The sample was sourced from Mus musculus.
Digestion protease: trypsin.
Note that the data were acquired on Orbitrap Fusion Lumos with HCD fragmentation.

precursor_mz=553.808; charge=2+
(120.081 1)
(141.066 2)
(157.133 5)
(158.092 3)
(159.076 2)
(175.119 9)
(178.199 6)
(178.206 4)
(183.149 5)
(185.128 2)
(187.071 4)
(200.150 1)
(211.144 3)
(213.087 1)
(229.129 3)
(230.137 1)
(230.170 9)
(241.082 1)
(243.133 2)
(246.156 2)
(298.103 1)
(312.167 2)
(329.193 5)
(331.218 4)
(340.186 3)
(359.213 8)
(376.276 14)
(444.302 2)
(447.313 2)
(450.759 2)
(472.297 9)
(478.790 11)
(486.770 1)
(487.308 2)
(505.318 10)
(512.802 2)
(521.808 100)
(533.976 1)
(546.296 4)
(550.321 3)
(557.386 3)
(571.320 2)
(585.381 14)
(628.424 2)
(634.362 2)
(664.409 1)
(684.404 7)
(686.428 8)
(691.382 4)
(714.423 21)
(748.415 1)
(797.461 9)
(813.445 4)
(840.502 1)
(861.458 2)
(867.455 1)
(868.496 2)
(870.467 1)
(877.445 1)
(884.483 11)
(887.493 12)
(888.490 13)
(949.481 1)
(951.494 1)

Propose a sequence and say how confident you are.
[TMT6plex]-ELLEM[Oxidation]AR, high, 99%

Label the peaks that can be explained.
158.092 y1-NH3, 175.119 y1, 229.129 y2-NH3, 230.170 tag ion, 246.156 y2, 329.193 y3-CH4SO, 331.218 a1, 359.213 b1, 444.302 a2, 472.297 b2, 521.808 precursor-CH4SO++, 557.386 a3, 571.320 y5-CH4SO, 585.381 b3, 684.404 y6-CH4SO, 686.428 a4, 714.423 b4, 797.461 b5-CH4SO, 861.458 b5, 868.496 b6-CH4SO

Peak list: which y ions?
y1 and y2.

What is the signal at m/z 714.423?
The m/z 714.423 peak is b4, meaning the first 4 residues (ELLE), charge 1+.